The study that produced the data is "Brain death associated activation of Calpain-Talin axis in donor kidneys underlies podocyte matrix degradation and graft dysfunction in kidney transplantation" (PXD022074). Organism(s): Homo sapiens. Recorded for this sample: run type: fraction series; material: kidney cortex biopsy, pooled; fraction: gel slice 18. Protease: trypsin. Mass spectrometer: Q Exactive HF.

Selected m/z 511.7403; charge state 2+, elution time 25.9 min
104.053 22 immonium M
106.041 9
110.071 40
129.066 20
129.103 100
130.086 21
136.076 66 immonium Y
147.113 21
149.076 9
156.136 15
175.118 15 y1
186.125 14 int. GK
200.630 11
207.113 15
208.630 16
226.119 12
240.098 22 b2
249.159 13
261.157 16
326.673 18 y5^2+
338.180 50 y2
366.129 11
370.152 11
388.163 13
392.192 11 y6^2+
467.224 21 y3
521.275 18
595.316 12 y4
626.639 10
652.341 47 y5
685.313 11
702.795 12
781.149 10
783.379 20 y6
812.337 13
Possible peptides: {"(pyro)-QQMGKEYR": "99%"}
Mods: cyclisation to pyroglutamate on the N-terminus
Chemical formula: C43H67N13O14S
Calculated monoisotopic mass: 1021.4651 Da
Cleavages seen: 6 of 7
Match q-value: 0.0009
Protein match: 14-3-3 protein beta/alpha (YWHAB, P31946)
Organism: Homo sapiens
Residues whose order the peaks leave open: Q1-Q2